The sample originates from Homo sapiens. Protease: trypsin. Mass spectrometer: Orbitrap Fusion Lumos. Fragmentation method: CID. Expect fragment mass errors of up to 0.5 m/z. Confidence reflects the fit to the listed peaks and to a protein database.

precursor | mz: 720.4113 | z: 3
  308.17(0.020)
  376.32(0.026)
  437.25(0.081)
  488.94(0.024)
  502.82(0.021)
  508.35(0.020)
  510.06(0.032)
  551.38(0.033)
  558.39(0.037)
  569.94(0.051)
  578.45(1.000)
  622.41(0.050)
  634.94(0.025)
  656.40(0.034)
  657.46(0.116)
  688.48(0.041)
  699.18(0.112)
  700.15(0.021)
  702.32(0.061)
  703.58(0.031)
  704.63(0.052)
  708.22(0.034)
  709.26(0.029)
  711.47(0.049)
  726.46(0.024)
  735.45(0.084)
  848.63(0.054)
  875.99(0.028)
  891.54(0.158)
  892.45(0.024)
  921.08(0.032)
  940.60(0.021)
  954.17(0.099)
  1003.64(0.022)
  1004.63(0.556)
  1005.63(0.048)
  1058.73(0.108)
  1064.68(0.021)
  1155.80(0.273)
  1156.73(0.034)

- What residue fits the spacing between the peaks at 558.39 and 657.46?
  The peaks are 99.07 apart, matching valine (V) with residue mass 99.07.

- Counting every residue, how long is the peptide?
  Length: 17 residues.

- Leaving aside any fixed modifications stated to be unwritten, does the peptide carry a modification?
  Yes, it has a TMT 6/10/11-plex tag on the N-terminus and oxidation on M6.

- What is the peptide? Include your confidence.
  [+229.1629]-QEAVSM[+15.9949]IPPLLLNVRPH (confidence 99%)

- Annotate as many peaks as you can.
  508.35 = y4+, 622.41 = y5+, 735.45 = y6+, 848.63 = y7+, 1058.73 = y9+, 1155.80 = y10+, 578.45 = y10++, 634.94 = y11++, 558.39 = b3+, 657.46 = b4+, 891.54 = b6+, 1004.63 = b7+, 551.38 = b8++, 656.40 = b10++, 875.99 = b14++, 954.17 = b15++, 726.46 = b5-H2O+, 892.45 = b6+ isotope, 1005.63 = b7+ isotope, 1156.73 = y10+ isotope

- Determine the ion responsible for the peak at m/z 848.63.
  m/z 848.63 represents y7+, namely the last 7 residues (LLNVRPH), charge 1+.

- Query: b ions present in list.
  b3, b4, b6, b7, b8, b10, b14 and b15.

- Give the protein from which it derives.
  RNA cytosine C(5)-methyltransferase NSUN2 (NSUN2, Q08J23), residues 161 to 177.